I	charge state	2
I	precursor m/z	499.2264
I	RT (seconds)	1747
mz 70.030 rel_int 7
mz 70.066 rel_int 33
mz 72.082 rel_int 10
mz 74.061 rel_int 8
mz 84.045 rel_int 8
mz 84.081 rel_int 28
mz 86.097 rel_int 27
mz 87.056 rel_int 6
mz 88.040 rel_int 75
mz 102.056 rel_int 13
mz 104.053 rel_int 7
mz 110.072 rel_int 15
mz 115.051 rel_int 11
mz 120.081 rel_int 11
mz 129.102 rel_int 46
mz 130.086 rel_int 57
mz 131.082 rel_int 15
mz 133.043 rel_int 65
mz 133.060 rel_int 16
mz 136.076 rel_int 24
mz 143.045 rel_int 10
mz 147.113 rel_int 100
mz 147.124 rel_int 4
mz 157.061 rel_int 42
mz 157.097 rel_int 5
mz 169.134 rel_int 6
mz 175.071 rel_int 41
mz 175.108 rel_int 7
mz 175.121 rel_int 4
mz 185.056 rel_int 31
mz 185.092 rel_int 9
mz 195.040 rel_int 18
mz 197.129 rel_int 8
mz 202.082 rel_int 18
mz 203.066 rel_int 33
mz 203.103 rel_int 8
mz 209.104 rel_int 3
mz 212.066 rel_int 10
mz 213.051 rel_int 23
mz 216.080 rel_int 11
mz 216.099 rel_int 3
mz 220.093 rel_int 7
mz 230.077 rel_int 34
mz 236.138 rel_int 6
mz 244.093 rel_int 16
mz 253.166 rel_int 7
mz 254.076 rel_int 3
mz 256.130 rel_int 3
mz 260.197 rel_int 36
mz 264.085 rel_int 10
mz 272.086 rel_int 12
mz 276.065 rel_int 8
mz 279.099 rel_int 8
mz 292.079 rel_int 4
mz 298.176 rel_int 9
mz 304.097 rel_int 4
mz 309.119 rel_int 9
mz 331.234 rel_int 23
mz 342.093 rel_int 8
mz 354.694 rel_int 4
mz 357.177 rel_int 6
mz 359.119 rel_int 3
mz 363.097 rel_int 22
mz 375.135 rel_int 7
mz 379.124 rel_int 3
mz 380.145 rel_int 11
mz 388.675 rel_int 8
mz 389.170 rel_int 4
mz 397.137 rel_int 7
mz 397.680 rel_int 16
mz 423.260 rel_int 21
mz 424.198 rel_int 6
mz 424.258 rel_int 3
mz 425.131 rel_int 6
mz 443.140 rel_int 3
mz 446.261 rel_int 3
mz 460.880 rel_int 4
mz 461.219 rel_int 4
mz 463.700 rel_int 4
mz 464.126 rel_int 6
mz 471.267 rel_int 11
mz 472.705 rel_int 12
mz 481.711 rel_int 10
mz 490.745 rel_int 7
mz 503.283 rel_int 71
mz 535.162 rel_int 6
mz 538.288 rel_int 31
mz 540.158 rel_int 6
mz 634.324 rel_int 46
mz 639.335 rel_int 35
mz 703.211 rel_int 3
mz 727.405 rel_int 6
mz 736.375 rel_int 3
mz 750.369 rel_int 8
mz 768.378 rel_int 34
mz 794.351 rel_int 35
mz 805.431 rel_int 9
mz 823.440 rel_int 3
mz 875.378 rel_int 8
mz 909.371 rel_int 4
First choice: DNETDYIK
How sure: 99%
Modifications: none
Molecular formula: C42H64N10O18
Mass error: -1.8 ppm
Intensity explained: 42%
Cleavages seen: 6 of 7
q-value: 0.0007
Observed mass: 996.438 Da
Labelled peaks: y1+ at 147.113 | y2+ at 260.197 | y3+ at 423.260 | y4+ at 538.288 | y5+ at 639.335 | y6+ at 768.378 | b2+ at 230.077 | b3+ at 359.119 | y1-H2O+ at 129.102 | y1-NH3+ at 130.086 | y6-H2O+ at 750.369 | b2-H2O+ at 212.066 | b2-NH3+ at 213.051 | b3-NH3+ at 342.093 | b4-NH3+ at 443.140 | a1+ at 88.040 | a2+ at 202.082 | internal-TDY at 380.145 | T immonium at 74.061 | E-H2O immonium at 84.045 | K-NH3 immonium at 84.081 | L/I immonium at 86.097 | N immonium at 87.056 | E immonium at 102.056 | Y immonium at 136.076

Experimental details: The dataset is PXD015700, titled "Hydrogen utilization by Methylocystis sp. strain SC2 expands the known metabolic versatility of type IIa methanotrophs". The analysed material came from Methylocystis hydrogenophila. The study tests whether the type IIa methanotroph Methylocystis sp. strain SC2 can use hydrogen together with methane to raise biomass and protein yield. Cultures were grown at different CH4/O2 ratios with or without added H2, and their proteomes were compared by label-free proteomics. Sample conditions: strain: SC2; material: cells. Digestion: trypsin. The experiment used Q Exactive as its mass spectrometer.